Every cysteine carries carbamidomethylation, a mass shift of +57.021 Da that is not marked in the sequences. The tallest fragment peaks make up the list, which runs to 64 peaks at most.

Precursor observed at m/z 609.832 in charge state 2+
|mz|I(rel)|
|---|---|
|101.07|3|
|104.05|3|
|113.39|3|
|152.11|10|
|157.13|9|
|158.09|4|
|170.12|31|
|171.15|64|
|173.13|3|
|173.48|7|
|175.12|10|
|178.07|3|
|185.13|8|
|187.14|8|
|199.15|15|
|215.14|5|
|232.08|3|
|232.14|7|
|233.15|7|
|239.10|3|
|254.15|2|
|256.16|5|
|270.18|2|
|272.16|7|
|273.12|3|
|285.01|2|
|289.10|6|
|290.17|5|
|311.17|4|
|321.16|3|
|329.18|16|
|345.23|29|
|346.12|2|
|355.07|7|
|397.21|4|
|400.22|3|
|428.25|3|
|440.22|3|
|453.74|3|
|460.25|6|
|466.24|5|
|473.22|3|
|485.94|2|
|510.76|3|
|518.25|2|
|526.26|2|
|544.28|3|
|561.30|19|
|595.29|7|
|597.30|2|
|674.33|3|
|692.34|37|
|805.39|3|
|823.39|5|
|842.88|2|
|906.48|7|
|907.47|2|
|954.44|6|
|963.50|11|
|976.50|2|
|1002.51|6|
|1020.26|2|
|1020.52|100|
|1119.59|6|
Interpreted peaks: 104.05 = imm. M, 158.09 = y1-NH3, 171.15 = a2, 175.12 = y1, 199.15 = b2, 232.14 = y2, 256.16 = b3, 272.16 = int. GK[hydroxyisobutyryl], 329.18 = int. GGK[hydroxyisobutyryl], 345.23 = y3, 428.25 = int. VGGK[hydroxyisobutyryl], 453.74 = y7^2, 460.25 = y4, 510.76 = y9^2, 544.28 = y5-NH3, 561.30 = y5, 674.33 = y6-H2O, 692.34 = y6, 906.48 = y7, 963.50 = y8, 1002.51 = y9-H2O, 1020.52 = y9, 1119.59 = y10
Putative peptide: VVGGK[hydroxyisobutyryl]MTDLGR (90%)
Theoretical neutral mass: 1217.6438 Da; Backbone bonds with an ion: 10 of 10; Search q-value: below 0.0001; Source protein: Regulating synaptic membrane exocytosis protein 1 (Rims1, Q99NE5); Protein positions: 455-465; Taxon: Mus musculus; Order not fixed by the main ion series: none

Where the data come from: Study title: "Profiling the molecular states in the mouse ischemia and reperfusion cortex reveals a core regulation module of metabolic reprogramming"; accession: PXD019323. Source organism: Mus musculus. The digestion used trypsin. Instrument used: Q Exactive Plus. Fragmentation used: HCD.